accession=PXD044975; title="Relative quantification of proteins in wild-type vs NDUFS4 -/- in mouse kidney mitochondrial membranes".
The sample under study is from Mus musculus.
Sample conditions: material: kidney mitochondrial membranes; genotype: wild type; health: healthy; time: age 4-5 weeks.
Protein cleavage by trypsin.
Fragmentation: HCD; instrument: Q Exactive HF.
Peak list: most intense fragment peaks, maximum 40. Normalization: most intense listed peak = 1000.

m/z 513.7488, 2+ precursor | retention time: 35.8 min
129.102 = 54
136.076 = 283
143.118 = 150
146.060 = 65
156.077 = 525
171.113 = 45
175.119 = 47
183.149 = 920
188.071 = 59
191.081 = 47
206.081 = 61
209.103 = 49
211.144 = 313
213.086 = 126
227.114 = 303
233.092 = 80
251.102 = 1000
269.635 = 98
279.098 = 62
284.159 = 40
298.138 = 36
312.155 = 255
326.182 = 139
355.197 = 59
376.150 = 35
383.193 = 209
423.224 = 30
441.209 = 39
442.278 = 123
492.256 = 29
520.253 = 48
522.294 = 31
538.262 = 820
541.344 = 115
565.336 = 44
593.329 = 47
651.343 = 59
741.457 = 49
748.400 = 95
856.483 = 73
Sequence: DYPLPDVAH
Posterior probability: 99%
Other candidates: none
Mods: none | Molecular formula: C47H67N11O15 | Calculated monoisotopic mass: 1025.4818 Da | Matched intensity: 85% | Bond coverage: 7 of 8 | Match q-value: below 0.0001 | Protein's organism: Mus musculus | Precursor neutral mass: 1025.483 Da | Residues the ladder does not order: D1-Y2
Peak annotations:
m/z 136.076: imm Y
m/z 143.118: internal VA-CO
m/z 156.077: y1
m/z 171.113: internal VA
m/z 183.149: internal PL-CO
m/z 209.103: y2-H2O
m/z 211.144: internal PL
m/z 213.086: internal PD
m/z 227.114: y2
m/z 251.102: a2
m/z 269.635: y5 2+
m/z 279.098: b2
m/z 312.155: internal PDV
m/z 326.182: y3
m/z 376.150: b3
m/z 383.193: internal PDVA
m/z 423.224: internal PLPD
m/z 441.209: y4
m/z 520.253: y5-H2O
m/z 522.294: internal PLPDV
m/z 538.262: y5
m/z 593.329: internal PLPDVA
m/z 651.343: y6
m/z 748.400: y7